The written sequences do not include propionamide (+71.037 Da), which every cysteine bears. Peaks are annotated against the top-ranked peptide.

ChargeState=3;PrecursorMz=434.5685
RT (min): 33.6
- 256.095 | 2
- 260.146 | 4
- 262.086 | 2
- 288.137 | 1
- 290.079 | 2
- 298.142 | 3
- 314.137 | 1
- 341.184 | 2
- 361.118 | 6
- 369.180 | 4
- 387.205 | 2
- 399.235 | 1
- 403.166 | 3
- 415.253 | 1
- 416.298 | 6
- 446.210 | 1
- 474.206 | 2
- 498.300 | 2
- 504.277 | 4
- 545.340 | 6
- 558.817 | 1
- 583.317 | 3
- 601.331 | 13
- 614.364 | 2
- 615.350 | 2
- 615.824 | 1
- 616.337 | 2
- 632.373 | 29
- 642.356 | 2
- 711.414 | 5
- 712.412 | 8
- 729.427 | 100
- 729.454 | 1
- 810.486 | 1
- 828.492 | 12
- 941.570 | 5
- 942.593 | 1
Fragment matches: y3 +IRK at 416.298; y4 +E at 545.340; y5 +S at 632.373; y6 +P at 729.427; y7 +V at 828.492; y8 +L at 941.570; y10++ +DC at 615.824; b3 +ADC at 361.118; b4 +L at 474.206; y5-H2O at 614.364; y5-NH3 at 615.350; y6-H2O at 711.414; y7-H2O at 810.486; a4 at 446.210; internal-DC-CO at 262.086; internal-CL at 288.137; internal-DC at 290.079; internal-PSE at 314.137; internal-CLV at 387.205; internal-EIR at 399.235; internal-DCL at 403.166; internal-PSEIR at 583.317
Putative peptide: ADCLVPSEIRK
Probability: 0.99
Formula: C55H96N16O18S | Error: +2.1 ppm | Explained intensity: 80% | Bond coverage: 7 of 10 | Species: Homo sapiens | Precursor neutral mass: 1300.684 Da

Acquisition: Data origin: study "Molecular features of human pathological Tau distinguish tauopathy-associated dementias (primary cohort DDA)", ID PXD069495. The sample comes from Homo sapiens. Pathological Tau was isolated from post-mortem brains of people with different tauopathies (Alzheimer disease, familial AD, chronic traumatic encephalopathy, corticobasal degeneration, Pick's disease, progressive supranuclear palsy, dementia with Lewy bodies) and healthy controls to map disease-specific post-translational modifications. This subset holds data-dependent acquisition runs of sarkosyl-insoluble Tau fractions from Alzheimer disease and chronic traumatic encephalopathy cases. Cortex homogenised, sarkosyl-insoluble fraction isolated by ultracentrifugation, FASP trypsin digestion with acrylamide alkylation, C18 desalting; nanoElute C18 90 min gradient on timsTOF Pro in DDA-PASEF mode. Experimental condition: material: cerebral cortex; clinical group: chronic traumatic encephalopathy; extract: sarkosyl-insoluble fraction. Digestion: trypsin. Spectrometer: timsTOF Pro.